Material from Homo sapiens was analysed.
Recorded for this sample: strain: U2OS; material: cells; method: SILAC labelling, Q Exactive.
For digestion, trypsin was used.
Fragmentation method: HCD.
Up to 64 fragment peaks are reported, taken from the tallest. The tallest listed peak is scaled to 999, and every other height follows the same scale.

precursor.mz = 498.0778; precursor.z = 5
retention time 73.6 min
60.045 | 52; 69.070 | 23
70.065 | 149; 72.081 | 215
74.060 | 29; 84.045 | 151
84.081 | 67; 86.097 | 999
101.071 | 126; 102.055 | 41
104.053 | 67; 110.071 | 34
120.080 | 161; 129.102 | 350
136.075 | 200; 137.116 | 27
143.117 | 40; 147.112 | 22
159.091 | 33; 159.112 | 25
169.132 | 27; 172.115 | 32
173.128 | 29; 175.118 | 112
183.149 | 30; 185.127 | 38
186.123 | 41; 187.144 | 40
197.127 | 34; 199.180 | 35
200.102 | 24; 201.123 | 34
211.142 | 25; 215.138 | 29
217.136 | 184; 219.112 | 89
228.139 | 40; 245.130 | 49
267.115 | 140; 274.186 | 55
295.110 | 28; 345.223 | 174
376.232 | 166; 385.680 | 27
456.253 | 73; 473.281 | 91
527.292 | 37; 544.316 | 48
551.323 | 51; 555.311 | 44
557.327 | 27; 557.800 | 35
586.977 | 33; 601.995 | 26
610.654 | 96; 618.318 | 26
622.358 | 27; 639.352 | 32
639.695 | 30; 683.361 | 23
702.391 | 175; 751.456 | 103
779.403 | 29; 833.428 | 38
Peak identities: 60.05 (a1), 70.07 (imm(P)), 72.08 (imm(V)), 84.05 (imm(E-H2O)), 84.08 (imm(K-NH3)), 86.10 (imm(L/I)), 101.07 (imm(Q)), 102.06 (imm(E)), 104.05 (imm(M)), 120.08 (imm(F)), 175.12 (y1), 185.13 (int. AI), 186.12 (int. GK), 200.10 (int. AQ), 274.19 (y2), 345.22 (y3), 456.25 (y4-NH3), 473.28 (y4), 527.29 (y5-NH3), 544.32 (y5), 557.80 (y10²⁺), 586.98 (b16³⁺), 602.00 (y16³⁺), 610.65 (b17³⁺), 639.70 (y17³⁺), 683.36 (b7)
Candidates, best first:
1) SGKPAELLKMFGIDRDAIAQAVR | 0.90
PTMs: none | Bond coverage: 10 of 22 | Protein: Transketolase (TKT, P29401) | Protein positions: 595-617